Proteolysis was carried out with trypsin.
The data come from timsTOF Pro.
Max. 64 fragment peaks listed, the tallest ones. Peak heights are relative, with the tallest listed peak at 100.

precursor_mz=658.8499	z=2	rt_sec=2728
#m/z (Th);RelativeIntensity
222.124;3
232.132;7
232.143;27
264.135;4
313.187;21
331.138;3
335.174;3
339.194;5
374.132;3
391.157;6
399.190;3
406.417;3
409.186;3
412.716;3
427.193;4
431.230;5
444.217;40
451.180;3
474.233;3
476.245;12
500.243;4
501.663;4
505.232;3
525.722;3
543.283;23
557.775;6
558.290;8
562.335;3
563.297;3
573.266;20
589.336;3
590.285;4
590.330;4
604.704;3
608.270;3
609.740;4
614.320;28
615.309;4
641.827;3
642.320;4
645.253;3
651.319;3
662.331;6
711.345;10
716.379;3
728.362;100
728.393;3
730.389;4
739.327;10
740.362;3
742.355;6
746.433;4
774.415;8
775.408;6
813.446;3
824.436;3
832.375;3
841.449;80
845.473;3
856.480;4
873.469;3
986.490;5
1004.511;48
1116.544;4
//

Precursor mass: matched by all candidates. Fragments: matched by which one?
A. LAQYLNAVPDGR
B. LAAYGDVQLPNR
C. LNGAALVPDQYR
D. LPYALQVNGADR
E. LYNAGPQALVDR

Option A.

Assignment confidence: 0.99
Fragment matches: y2 232.143 | y4 444.217 | y5 543.283 | y6 614.320 | y7 728.362 | y8 841.449 | y9 1004.511 | b3 313.187 | b4 476.245 | b5 589.336 | b7 774.415 | b8 873.469 | y4-NH3 427.193 | y7-NH3 711.345 | y8-NH3 824.436 | y8-NH3 2+ 412.716 | y9-H2O 986.490 | y10-H2O 2+ 557.775